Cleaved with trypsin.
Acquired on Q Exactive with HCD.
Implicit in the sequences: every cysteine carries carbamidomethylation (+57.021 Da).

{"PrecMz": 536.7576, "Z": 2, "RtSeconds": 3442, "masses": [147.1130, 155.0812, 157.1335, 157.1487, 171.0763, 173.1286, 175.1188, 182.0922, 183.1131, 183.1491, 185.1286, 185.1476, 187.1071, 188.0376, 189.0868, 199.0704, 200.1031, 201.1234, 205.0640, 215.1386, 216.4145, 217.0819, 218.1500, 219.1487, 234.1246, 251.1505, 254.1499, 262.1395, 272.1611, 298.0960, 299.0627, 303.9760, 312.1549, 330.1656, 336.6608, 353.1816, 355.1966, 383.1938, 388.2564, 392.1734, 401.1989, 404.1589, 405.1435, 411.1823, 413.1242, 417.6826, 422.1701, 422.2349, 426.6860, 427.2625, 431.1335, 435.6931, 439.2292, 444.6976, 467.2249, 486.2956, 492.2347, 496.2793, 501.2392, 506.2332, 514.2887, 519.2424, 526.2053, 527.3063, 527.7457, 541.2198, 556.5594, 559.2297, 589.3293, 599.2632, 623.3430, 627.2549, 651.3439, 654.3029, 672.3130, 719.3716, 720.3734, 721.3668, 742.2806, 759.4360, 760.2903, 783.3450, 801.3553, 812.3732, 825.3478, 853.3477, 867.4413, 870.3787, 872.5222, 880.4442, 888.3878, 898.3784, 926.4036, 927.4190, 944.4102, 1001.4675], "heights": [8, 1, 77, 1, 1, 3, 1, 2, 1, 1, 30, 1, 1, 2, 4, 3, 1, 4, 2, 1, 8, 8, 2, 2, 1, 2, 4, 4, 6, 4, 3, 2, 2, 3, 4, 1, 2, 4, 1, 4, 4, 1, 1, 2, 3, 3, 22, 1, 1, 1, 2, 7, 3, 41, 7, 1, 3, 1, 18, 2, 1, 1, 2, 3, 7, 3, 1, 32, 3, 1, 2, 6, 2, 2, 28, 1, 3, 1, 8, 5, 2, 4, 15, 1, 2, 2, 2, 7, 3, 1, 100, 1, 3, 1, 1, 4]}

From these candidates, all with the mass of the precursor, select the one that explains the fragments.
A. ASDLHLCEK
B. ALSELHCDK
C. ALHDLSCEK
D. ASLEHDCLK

B
Matched b and y ions: 4 for A, 17 for B, 7 for C and 9 for D.

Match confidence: very high
Fragment matches: 147.1130 = y(1) +K, 262.1395 = y(2) +D, 422.1701 = y(3) +C, 559.2297 = y(4) +H, 672.3130 = y(5) +L, 336.6608 = y(5)++, 801.3553 = y(6) +E, 888.3878 = y(7) +S, 444.6976 = y(7)++, 1001.4675 = y(8) +L, 501.2392 = y(8)++, 185.1286 = b(2) +AL, 272.1611 = b(3) +S, 401.1989 = b(4) +E, 514.2887 = b(5) +L, 651.3439 = b(6) +H, 926.4036 = b(8) +CD, 404.1589 = y(3)-H2O, 405.1435 = y(3)-NH3, 541.2198 = y(4)-H2O, 654.3029 = y(5)-H2O, 783.3450 = y(6)-H2O, 392.1734 = y(6)-H2O++, 870.3787 = y(7)-H2O, 435.6931 = y(7)-H2O++, 492.2347 = y(8)-H2O++, 254.1499 = b(3)-H2O, 383.1938 = b(4)-H2O, 496.2793 = b(5)-H2O, 157.1335 = a(2), 486.2956 = a(5), 173.1286 = internal-LS-CO, 183.1131 = internal-LS-H2O, 189.0868 = internal-SE-CO, 199.0704 = internal-SE-H2O, 201.1234 = internal-LS, 217.0819 = internal-SE, 251.1505 = internal-LH, 298.0960 = internal-HC, 312.1549 = internal-LSE-H2O, 330.1656 = internal-LSE, 411.1823 = internal-LHC, 413.1242 = internal-HCD, 467.2249 = internal-SELH, 526.2053 = internal-LHCD